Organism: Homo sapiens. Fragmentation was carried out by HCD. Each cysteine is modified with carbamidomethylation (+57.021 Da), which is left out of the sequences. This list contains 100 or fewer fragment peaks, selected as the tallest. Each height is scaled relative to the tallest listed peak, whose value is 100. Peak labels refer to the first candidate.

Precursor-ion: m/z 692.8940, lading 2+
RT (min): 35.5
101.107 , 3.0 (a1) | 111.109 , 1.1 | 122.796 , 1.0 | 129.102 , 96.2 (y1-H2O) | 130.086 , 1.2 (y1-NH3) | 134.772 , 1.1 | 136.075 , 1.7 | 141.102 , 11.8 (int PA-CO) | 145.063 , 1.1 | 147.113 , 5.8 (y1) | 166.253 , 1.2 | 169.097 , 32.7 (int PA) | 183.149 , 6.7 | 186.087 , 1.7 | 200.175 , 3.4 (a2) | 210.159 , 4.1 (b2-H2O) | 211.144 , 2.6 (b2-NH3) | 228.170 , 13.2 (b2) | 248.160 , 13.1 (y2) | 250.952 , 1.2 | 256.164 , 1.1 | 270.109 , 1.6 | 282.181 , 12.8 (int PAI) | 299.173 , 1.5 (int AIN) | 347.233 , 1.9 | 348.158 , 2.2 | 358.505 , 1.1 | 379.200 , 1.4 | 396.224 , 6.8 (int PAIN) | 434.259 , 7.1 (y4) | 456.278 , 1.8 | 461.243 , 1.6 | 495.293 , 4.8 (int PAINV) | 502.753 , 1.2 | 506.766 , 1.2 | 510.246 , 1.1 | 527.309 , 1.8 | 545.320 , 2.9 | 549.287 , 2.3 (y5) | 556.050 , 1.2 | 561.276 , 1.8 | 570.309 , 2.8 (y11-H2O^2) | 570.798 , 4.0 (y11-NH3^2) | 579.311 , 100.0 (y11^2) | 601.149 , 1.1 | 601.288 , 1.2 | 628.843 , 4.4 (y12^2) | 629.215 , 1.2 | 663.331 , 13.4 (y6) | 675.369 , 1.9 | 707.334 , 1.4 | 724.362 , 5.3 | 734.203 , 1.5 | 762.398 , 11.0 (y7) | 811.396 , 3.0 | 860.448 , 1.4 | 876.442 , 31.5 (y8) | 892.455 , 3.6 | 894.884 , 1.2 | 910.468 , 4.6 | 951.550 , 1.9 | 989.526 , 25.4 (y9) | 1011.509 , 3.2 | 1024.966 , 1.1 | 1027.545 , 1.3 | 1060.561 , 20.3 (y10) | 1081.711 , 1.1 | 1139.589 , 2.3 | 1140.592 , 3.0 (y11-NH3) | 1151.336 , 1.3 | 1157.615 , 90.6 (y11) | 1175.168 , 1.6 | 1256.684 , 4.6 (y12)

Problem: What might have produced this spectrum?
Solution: KVPAINVNDSVTK - 99%

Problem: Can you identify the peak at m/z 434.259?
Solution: That's y4 at m/z 434.259, in other words the last 4 residues (SVTK), charge 1+.

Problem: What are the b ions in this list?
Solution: b2.

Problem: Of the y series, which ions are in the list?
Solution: y1, y2, y4, y5, y6, y7, y8, y9, y10, y11 and y12.

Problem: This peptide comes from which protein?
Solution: Adenosylhomocysteinase (AHCY, P23526), residues 174 to 186.